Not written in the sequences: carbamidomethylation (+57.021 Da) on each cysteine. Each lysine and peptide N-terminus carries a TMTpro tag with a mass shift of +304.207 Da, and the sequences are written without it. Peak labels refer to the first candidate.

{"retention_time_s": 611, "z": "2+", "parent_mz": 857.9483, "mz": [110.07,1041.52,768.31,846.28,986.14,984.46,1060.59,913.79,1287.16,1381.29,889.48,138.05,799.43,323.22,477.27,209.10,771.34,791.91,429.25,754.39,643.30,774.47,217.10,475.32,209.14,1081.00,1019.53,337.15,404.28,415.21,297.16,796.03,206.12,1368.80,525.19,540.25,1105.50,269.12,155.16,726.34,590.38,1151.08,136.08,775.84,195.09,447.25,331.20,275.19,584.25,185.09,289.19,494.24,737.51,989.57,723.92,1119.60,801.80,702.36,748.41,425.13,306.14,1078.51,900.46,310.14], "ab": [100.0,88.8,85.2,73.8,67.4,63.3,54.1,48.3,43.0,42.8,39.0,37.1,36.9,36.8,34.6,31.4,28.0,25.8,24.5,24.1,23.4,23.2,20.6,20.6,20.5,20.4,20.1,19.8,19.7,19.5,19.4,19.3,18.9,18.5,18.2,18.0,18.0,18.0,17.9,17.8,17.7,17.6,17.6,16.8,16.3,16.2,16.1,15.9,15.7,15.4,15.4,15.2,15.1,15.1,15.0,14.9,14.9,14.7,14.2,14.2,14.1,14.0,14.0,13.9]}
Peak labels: none made
Suggested sequence: no confident match
Precursor neutral mass: 1713.882 Da

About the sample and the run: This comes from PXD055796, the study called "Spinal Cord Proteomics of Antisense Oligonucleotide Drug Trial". Sample from Homo sapiens. Sample conditions: run type: fraction series; material: spinal cord tissue; extract: high-pH reversed-phase peptide fraction; fraction: 28. Protease used: trypsin. Fragmentation: HCD; instrument: Orbitrap Astral.